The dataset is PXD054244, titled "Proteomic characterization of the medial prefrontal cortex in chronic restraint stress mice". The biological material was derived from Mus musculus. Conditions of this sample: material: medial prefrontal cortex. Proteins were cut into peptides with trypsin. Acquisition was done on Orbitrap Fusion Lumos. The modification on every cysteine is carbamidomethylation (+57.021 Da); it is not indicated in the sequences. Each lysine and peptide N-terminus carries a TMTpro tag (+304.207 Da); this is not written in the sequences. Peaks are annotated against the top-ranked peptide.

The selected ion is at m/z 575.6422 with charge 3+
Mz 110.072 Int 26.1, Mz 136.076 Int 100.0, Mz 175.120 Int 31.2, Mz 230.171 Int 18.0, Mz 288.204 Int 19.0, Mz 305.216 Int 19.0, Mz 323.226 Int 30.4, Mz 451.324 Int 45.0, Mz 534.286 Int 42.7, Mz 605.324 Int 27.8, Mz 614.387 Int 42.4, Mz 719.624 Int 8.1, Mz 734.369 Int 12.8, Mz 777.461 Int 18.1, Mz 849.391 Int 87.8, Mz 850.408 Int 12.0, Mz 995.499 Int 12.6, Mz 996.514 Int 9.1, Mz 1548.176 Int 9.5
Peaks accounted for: 451.324 -> y1 +K, 614.387 -> y2 +Y, 534.286 -> b3 +GGD, 605.324 -> b4 +A, 734.369 -> b5 +E, 849.391 -> b6 +D, 136.076 -> imm Y, 305.216 -> intact tag
Suggested sequence: GGDAEDVYYK 99%
Intensity explained: 66%
Cleavages seen: 6 of 9
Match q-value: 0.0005
Taxon: Mus musculus
Precursor neutral mass: 1723.905 Da
Residues the ladder does not order: G1-D3, V7-Y8